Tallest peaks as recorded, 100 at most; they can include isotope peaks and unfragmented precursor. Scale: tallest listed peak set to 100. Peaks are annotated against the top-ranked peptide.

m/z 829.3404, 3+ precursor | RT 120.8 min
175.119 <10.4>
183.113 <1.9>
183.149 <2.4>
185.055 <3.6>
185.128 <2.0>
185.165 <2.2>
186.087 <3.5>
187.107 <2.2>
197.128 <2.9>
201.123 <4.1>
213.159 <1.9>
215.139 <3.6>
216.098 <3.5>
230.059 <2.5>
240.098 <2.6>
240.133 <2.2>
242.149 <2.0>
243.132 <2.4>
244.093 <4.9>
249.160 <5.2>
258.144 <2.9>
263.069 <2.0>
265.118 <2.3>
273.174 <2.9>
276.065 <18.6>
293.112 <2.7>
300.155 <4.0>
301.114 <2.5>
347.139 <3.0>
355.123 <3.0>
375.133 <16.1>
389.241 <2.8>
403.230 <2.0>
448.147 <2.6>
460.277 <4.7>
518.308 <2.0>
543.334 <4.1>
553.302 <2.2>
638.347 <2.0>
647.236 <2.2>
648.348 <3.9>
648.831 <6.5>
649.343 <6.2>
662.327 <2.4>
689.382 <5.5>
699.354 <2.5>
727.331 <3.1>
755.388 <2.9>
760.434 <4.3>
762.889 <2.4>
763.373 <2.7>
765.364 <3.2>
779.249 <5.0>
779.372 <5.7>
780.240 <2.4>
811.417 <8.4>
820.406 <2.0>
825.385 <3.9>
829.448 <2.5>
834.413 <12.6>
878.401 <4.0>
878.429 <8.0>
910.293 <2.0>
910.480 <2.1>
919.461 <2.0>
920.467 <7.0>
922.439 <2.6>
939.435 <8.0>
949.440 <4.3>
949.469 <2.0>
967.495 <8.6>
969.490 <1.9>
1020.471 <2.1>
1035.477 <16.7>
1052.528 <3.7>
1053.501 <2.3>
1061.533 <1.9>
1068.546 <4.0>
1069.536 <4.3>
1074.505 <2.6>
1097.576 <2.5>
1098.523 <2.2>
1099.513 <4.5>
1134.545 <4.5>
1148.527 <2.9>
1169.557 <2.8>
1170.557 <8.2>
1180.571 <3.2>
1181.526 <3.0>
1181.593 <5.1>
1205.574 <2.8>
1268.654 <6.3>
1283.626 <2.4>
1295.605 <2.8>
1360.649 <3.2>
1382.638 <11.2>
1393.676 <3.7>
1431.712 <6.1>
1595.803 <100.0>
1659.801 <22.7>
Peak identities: b2 (186.087); y2-H2O (258.144); b3 (301.114); y3 (389.241); b4 (448.147); y4 (460.277); y6 (689.382); b7 (779.249); b8 (910.293); y9 (1035.477); y10 (1134.545); y11 (1205.574)
Peptide call: NADM[Oxidation]SEDMQQDAVDC[Carbamidomethyl]ATQALEK
Est. probability: 90%
Calculated monoisotopic mass: 2485.0043 Da
Intensity explained: 11%
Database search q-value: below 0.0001
Protein match: Dynein light chain (A0A3Q0KV39)
Residues: 10-31
Organism: Schistosoma mansoni
Observed mass: 2484.999 Da
Residues the ladder does not order: N1-A2, S5-D7, Q9-D11, D14-A16, T17-Q18, L20-K22

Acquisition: Source organism: Schistosoma mansoni. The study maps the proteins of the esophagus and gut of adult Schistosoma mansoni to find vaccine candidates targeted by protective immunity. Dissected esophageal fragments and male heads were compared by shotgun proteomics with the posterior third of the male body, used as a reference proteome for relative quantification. Enzyme used for proteolysis: trypsin.